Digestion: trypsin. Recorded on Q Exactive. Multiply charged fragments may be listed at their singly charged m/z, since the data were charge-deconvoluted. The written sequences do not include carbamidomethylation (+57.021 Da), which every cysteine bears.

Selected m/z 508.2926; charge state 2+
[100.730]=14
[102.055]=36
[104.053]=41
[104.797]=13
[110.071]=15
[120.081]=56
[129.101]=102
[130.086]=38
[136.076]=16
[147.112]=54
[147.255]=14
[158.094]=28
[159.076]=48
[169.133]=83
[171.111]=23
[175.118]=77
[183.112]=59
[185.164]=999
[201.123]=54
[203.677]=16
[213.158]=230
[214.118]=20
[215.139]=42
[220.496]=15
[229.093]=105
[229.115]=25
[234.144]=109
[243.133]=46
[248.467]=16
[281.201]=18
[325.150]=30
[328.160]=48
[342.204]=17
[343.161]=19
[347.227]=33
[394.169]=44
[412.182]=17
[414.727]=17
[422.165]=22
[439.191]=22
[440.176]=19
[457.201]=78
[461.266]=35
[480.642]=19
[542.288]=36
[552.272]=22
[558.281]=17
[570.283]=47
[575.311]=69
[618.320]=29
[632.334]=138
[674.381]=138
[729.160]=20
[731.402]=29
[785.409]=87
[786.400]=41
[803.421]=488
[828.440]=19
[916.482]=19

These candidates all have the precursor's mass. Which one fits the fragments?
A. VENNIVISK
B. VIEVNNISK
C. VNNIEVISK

Result: B, VIEVNNISK. The b and y ions that match come to 7 for A, 9 for B and 6 for C.

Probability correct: 0.99
Peaks accounted for: 185.164 is a2, 803.421 is y7, 213.158 is b2, 674.381 is y6, 234.144 is y2, 229.093 is internal-NN, 129.101 is y1-H2O, 785.409 is y7-H2O, 457.201 is internal-EVNN, 575.311 is y5, 183.112 is internal-IS-H2O, 147.112 is y1, 201.123 is internal-IS, 328.160 is internal-VNN, 243.133 is internal-IE, 215.139 is internal-IE-CO, 786.400 is y7-NH3, 130.086 is y1-NH3, 102.055 is Imm-E, 461.266 is y4, 347.227 is y3, 325.150 is internal-EVN-H2O, 229.115 is internal-EV, 214.118 is internal-VN, 343.161 is internal-EVN, 342.204 is b3, 558.281 is y5-NH3